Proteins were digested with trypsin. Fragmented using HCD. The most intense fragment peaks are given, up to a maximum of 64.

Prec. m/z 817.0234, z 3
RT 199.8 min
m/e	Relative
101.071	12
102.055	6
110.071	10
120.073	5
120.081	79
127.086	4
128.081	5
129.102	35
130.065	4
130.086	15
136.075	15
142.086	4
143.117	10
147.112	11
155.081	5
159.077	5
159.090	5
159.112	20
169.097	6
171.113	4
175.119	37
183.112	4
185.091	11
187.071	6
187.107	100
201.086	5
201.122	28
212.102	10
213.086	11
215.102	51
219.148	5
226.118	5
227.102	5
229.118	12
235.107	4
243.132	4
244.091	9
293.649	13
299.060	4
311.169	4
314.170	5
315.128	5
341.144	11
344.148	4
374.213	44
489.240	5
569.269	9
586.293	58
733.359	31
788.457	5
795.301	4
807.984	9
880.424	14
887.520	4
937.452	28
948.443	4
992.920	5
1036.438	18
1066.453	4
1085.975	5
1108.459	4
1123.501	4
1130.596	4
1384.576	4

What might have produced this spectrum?
DVVSC(cam)FRDEM(ox)AGEGFFPDQAR
Chance of being right: 99%

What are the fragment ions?
187.107 is a2 | 120.081 is Imm-F | 586.293 is y5 | 215.102 is b2 | 374.213 is y3 | 175.119 is y1 | 733.359 is y6 | 937.452 is y8 | 880.424 is y7 | 293.649 is y5++ | 101.071 is Imm-Q | 341.144 is internal PDQ | 213.086 is internal PD | 185.091 is internal PD-CO | 244.091 is internal DQ | 569.269 is y5-NH3 | 187.071 is internal GE | 102.055 is Imm-E | 489.240 is y4 | 315.128 is internal DQA | 314.170 is b3 | 159.077 is internal GE-CO | 1108.459 is b9 | 1123.501 is y10

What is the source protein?
Torsin-4A (TOR4A, Q9NXH8), residues 370 to 390.

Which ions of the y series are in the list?
y1, y3, y4, y5, y6, y7, y8 and y10.